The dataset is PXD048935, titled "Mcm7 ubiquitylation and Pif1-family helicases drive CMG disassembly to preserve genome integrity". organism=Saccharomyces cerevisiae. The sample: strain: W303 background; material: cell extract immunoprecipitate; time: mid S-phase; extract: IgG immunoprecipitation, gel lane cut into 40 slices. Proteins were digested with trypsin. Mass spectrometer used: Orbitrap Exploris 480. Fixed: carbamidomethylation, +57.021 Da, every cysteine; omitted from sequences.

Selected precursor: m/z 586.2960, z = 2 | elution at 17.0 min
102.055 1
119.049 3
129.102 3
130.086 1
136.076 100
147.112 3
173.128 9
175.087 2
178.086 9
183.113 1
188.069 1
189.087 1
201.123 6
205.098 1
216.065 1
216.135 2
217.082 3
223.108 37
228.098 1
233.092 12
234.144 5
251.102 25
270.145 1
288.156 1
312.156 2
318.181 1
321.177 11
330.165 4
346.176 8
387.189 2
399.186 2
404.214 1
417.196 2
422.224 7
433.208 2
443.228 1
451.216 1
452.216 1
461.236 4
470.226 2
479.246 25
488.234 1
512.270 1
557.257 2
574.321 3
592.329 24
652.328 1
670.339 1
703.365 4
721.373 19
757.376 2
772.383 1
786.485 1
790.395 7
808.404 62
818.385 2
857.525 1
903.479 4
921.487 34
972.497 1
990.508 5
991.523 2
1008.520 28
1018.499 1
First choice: YSLSELGTSSK
How sure: very high
Modified residues: none; Matched intensity: 91%; Cleavages seen: 10 of 10; Protein's organism: Saccharomyces cerevisiae; Precursor neutral mass: 1170.577 Da; Order not fixed by the main ion series: none
What each peak is:
E immonium: 102.055
y1-H2O: 129.102
y1-NH3: 130.086
Y immonium: 136.076
y1: 147.112
int(SL-CO): 173.128
int(SL-H2O): 183.113
int(TS): 189.087
int(SL): 201.123
y2-H2O: 216.135
int(SE): 217.082
a2: 223.108
b2-H2O: 233.092
y2: 234.144
b2: 251.102
y6-NH3^2+: 288.156
int(LSE-H2O): 312.156
y3: 321.177
int(LSE): 330.165
b3-H2O: 346.176
int(SELG): 387.189
y4-H2O: 404.214
int(SLSE): 417.196
y4: 422.224
b4-H2O: 433.208
b4: 451.216
y5-H2O: 461.236
y5: 479.246
y6-H2O: 574.321
y6: 592.329
y7-H2O: 703.365
y7: 721.373
y8-H2O: 790.395
y8: 808.404
y9-H2O: 903.479
y9: 921.487
y10-H2O: 990.508
y10: 1008.520